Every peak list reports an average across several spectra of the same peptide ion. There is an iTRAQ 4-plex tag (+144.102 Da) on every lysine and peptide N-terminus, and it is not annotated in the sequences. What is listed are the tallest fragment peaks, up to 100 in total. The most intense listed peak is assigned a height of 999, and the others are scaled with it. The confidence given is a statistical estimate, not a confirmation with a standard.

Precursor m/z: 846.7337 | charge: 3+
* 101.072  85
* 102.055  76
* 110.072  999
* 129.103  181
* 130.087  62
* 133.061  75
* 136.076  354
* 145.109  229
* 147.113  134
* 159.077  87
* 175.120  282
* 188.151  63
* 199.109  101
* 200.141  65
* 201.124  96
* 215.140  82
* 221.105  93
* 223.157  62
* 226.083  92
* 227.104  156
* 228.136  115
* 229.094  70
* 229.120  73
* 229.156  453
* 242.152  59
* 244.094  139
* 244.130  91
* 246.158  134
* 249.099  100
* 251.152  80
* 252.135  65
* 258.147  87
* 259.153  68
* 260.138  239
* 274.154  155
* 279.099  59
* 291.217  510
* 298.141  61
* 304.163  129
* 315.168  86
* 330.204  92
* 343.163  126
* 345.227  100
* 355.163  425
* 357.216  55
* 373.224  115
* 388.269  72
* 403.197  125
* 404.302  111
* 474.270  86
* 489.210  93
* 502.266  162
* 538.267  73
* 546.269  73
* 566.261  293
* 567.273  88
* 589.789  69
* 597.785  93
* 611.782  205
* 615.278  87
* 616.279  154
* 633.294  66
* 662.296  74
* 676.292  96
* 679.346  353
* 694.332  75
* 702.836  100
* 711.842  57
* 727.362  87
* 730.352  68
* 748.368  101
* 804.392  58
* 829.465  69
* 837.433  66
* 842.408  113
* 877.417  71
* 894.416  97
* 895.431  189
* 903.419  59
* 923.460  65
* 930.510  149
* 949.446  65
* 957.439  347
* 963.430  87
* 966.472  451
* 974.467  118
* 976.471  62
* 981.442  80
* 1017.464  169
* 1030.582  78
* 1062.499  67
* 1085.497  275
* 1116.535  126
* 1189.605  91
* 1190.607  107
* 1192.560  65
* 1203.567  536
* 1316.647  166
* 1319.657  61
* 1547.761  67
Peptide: EEYLYDQHISVNNLNEEER (prob. 99%)
Molecular formula: C106[13C]3H164N29[15N]O40 | Calculated monoisotopic mass: 2537.1792 Da | Order not fixed by the main ion series: N13-L14, N15-E17
Identified fragments: immonium Q = 101.07 | immonium E = 102.06 | immonium H = 110.07 | immonium Y = 136.08 | tag ion = 145.11 | y1 = 175.12 | a1 = 246.16 | b1 = 274.15 | y2 = 304.16 | b2 = 403.20 | a3 = 538.27 | b3 = 566.26 | b3 iso1 = 567.27 | b8^2+ = 611.78 | y5 = 676.29 | b4 = 679.35 | b10-H2O^2+ = 702.84 | b10^2+ = 711.84 | y12^2+ = 727.36 | b5 = 842.41 | y7 = 903.42 | b6 = 957.44 | y8 = 1017.46 | b7 = 1085.50 | y9 = 1116.54 | y10 = 1203.57 | y11 = 1316.65

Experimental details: The sample derives from Plasmodium falciparum. Dissociation method: HCD.